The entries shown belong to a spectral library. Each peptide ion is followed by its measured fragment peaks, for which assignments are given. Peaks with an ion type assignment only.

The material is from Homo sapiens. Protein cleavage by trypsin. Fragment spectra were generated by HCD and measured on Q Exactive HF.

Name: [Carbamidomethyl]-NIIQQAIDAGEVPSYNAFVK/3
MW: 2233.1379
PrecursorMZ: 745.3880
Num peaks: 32
159.077 4 int(DA-CO)
172.072 3 b1+
187.072 18 int(DA)
201.123 7 int(ID-CO)
229.119 8 int(ID)
242.150 4 int(IQ)
244.092 4 int(DAG)
257.161 36 a2+
258.108 4 int(AGE)
285.156 40 b2+
370.208 8 int(IQQ)
373.133 4 int(DAGE)
393.250 4 y3+
398.240 16 b3+
441.245 8 int(IQQA)
462.196 4 int(PSYN)
463.245 21 y8++
526.298 8 b4+
533.237 10 int(PSYNA)
578.329 3 y5+
637.329 3 b5-NH3+
654.357 25 b5+
680.307 8 int(PSYNAF)
708.369 9 b6-NH3+
725.395 52 b6+
741.393 8 y6+
828.423 18 y7+
838.471 3 b7+
925.477 100 y8+
953.505 4 b8+
1024.549 10 b9+
1210.615 3 b11+
Confidence in the match: 90%

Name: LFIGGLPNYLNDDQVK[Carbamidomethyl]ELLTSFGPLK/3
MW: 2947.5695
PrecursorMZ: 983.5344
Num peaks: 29
212.102 21 int(PN)
228.135 25 int(LN)
233.165 46 a2+
261.159 39 b2+
341.216 14 int(IGGL)
357.249 14 y3+
375.208 16 y7++
414.271 30 y4+
488.291 28 b5+
561.338 5 y5+
573.377 16 a6+
601.373 3 b6+
602.290 4 int(PNYLN)
648.370 15 y6+
717.323 8 int(PNYLND)
749.419 22 y7+
862.503 15 y8+
930.988 10 y16++
975.591 14 y9+
987.524 8 y17++
1104.633 16 y10+
1165.603 5 y20-H2O++
1166.094 14 y20-NH3++
1174.610 62 y20++
1175.111 100 y20++ 13C
1289.733 23 y11+
1388.813 5 y12+
1516.850 9 y13+
1860.985 14 y16+
Confidence in the match: 90%